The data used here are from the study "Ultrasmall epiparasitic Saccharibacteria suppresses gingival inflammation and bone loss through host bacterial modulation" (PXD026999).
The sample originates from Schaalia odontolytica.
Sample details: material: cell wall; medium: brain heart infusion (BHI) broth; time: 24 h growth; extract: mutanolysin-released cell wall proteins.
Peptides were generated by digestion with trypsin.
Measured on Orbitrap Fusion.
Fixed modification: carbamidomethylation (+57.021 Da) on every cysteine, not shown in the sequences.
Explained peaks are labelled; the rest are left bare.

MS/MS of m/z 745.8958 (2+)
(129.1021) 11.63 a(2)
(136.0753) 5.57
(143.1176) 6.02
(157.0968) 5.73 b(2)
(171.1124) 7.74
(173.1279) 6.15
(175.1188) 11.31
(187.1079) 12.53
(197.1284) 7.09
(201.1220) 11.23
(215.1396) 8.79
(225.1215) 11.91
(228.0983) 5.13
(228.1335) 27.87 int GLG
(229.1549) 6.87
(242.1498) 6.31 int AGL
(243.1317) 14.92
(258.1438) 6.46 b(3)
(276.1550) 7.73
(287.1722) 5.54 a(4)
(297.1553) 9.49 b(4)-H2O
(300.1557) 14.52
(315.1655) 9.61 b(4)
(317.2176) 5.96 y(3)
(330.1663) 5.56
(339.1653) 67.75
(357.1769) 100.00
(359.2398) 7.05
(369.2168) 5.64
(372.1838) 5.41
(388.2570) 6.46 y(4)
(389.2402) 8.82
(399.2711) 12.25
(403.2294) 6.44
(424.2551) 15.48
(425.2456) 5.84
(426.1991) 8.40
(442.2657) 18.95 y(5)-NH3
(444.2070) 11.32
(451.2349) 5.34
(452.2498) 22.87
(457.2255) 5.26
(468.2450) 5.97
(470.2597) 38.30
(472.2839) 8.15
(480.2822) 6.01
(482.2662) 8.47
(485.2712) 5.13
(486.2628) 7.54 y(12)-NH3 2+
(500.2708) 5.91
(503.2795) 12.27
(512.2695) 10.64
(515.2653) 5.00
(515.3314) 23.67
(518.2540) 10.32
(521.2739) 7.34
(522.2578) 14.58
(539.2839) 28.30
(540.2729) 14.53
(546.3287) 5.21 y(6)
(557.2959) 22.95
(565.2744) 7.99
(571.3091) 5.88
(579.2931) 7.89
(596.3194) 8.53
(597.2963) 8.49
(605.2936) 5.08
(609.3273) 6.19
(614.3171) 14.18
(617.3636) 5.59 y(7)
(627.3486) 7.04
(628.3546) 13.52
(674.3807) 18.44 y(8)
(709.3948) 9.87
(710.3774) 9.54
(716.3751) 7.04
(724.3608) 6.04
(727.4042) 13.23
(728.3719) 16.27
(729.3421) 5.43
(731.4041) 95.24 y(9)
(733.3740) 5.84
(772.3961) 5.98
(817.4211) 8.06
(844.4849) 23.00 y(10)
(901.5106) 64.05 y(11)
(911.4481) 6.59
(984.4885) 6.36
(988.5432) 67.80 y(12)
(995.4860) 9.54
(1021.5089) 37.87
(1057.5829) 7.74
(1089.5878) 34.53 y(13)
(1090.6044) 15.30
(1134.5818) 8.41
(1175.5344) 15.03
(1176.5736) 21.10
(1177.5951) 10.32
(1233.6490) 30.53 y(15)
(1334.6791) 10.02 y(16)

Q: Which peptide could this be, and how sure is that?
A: {"GVTGSTSGLGGASAAGLK": "99%"}